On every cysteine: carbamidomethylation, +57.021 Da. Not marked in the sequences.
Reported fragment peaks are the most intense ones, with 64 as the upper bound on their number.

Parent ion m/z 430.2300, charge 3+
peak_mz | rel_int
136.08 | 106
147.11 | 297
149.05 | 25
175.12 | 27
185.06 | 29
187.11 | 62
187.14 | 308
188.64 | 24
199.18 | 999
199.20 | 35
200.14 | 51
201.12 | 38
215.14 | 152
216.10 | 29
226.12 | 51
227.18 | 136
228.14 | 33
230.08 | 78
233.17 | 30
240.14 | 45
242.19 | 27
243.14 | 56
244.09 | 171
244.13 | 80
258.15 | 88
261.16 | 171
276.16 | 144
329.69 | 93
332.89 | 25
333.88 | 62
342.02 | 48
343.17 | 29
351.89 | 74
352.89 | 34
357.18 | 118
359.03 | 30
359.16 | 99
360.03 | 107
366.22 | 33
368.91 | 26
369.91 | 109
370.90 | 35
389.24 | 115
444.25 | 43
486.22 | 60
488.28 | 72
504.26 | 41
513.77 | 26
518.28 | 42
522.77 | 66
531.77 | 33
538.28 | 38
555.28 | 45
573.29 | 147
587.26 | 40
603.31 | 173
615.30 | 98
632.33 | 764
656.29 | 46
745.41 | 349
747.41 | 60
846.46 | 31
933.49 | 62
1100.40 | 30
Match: TLKDDIDNINK
Probability correct: 0.99
PTMs: none
Elemental formula: C54H93N15O21
Precursor mass error: +0.9 ppm
Matched intensity: 23%
Bonds covered: 6 of 10
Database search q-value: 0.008
Stretches of unproven order: T1-L2, K3-D5, N8-I9
Labelled peaks:
m/z 147.11: y1
m/z 187.14: a2
m/z 215.14: b2
m/z 244.13: y2-NH3
m/z 261.16: y2
m/z 359.16: internal KDD
m/z 488.28: y4
m/z 555.28: b5-H2O
m/z 573.29: b5
m/z 603.31: y5

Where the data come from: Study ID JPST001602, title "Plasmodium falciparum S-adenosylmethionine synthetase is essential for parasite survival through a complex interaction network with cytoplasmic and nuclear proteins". Experimental condition: organism: Plasmodium falciparum; strain: NF54; extract: streptavidin pull-down of biotinylated proteins; method: nanoLC-MS/MS Orbitrap Exploris 480 DDA positive mode. Protease used: trypsin. Dissociation method: HCD.